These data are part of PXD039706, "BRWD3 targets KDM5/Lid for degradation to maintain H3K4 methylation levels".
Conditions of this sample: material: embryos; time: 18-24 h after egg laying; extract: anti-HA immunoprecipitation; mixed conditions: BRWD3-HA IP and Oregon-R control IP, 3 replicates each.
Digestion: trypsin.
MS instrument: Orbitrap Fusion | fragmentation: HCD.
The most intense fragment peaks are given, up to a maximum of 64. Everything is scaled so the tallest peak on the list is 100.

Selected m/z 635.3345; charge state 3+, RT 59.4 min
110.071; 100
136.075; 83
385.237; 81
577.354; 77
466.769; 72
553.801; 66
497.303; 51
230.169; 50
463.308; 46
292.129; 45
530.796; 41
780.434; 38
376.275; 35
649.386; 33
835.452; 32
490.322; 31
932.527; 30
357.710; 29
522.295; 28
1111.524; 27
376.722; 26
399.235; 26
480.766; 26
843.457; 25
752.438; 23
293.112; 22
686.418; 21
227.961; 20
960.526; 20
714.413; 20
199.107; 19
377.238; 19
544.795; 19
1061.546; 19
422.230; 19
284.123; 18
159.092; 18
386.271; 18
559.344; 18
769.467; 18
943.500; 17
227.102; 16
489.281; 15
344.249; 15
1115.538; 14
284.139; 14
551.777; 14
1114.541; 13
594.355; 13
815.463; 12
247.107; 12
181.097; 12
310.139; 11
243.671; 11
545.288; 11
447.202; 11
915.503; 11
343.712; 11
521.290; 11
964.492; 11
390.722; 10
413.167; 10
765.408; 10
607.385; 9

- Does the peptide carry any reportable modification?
  Yes, this peptide carries a TMT 6/10/11-plex tag on the N-terminus and a TMT 6/10/11-plex tag on K12.

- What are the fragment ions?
  110.071 is imm H, 159.092 is imm W, 230.169 is cleaved tag, 284.123 is int PEG, 357.710 is b4(2+), 376.275 is y1, 377.238 is b1, 413.167 is int EPEG, 422.230 is b5(2+), 463.308 is y2, 490.322 is b2, 559.344 is b3-H2O, 577.354 is b3, 649.386 is y3, 686.418 is a4, 714.413 is b4, 815.463 is a5, 835.452 is y5, 843.457 is b5, 964.492 is y6, 1061.546 is y7

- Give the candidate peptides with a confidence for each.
  (+229.16)-FISHEPEGEWSK(+229.16)
Match probability: 99%

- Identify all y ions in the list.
  y1, y2, y3, y5, y6 and y7.

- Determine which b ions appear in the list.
  b1, b2, b3, b4 and b5.

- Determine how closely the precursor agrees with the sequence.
  Expected m/z 635.3367; deviation -3.4 ppm.

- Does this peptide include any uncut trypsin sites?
  No missed sites.